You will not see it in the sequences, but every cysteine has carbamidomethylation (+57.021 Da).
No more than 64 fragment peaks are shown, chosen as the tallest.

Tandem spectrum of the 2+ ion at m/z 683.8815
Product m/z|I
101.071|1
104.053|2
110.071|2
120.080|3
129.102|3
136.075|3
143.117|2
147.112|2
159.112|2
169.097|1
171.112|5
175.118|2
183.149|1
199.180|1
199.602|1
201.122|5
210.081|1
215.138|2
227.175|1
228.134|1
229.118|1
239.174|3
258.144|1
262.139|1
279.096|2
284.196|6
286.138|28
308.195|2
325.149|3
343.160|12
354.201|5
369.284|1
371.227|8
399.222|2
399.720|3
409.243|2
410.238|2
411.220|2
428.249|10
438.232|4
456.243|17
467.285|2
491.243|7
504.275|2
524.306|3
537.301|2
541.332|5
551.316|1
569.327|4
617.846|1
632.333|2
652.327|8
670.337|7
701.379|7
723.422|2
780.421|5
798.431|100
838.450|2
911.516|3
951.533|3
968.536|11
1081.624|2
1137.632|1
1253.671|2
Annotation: 101.071: imm Q, 129.102: y1-H2O, 143.117: a2, 147.112: y1, 171.112: b2, 201.122: internal-DI-CO, 215.138: internal-IT, 229.118: internal-DI, 258.144: a3, 262.139: y2, 284.196: internal-IGI, 286.138: b3, 308.195: internal-IPP, 343.160: internal-GDIG, 371.227: a4, 399.222: b4, 399.720: y7^2, 409.243: internal-PPIT, 428.249: a5, 438.232: b5-H2O, 456.243: b5, 491.243: y4, 537.301: internal-PPITQ, 541.332: a6, 551.316: b6-H2O, 569.327: b6, 652.327: internal-PPITQD, 701.379: y6, 780.421: y7-H2O, 798.431: y7, 911.516: y8, 968.536: y9, 1081.624: y10, 1253.671: y12
Ranking:
* IGDIGIPPITQDK - 0.99
Modified residues: none; Formula: C61H103N15O20; Calculated mass: 1365.7504 Da; Mass error: -1.4 ppm; Cleavages seen: 10 of 12; Protein: Uncharacterized protein LOC116290838 (LOC116290838, A0A6P8HMD9); Location: 420-432; Neutral mass: 1365.748 Da; Order taken from the database: P8-I9, T10-Q11

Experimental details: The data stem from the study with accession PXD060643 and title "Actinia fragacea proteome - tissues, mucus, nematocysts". Taxonomy: Actinia fragacea. Conditions of this sample: extract: SDT buffer protein extract, trypsin digest. Enzymatic digestion was performed using trypsin. The spectra come from Q Exactive HF, and fragmentation was by HCD.